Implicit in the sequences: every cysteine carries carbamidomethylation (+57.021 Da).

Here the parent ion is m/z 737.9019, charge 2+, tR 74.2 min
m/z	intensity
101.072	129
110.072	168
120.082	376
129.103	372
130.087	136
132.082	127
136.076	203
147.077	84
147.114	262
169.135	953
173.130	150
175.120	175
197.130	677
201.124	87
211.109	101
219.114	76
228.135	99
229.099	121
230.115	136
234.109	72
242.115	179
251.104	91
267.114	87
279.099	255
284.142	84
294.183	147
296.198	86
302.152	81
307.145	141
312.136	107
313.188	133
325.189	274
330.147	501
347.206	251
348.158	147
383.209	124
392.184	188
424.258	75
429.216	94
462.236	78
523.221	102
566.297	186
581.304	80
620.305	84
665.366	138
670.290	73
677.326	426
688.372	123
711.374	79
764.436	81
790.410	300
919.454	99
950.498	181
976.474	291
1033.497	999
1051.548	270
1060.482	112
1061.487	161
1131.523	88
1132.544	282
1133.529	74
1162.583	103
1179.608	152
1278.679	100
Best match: VPVQTGEVVSNAFK [0.99]
Mods: none
Chemical formula: C66H107N17O21
Calculated monoisotopic mass: 1473.7827 Da
Mass error: +4.4 ppm
Bonds covered: 10 of 13
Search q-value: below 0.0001
Protein match: E3 ubiquitin-protein ligase (UBR1, A0A1D8PLP8)
Location: 1167-1180
Protein's organism: Candida albicans
Interpreted peaks:
* 147.114 = y1
* 294.183 = y2
* 566.297 = y5
* 665.366 = y6
* 764.436 = y7
* 950.498 = y9
* 1051.548 = y10
* 1179.608 = y11
* 1278.679 = y12
* 688.372 = y13++
* 197.130 = b2
* 296.198 = b3
* 424.258 = b4
* 711.374 = b7
* 129.103 = y1-H2O
* 130.087 = y1-NH3
* 462.236 = y4-NH3
* 1162.583 = y11-NH3
* 581.304 = y11-H2O++
* 169.135 = a2
* 325.189 = int PVQ
* 101.072 = Q immonium
* 120.082 = F immonium
Further peaks fit a co-eluting peptide: SGPVAGGIYFSECK, charge 2, m/z 736.35; its peaks: b3 242.115, y2 307.145, y4 523.221, y5 670.290, y9 1060.482, y10 1131.523

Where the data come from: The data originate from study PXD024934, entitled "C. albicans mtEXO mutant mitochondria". Sample species: Candida albicans. The sample: material: isolated mitochondria; extract: FASP trypsin digest. Enzyme: trypsin. MS/MS on LTQ Orbitrap Elite, fragmentation by HCD.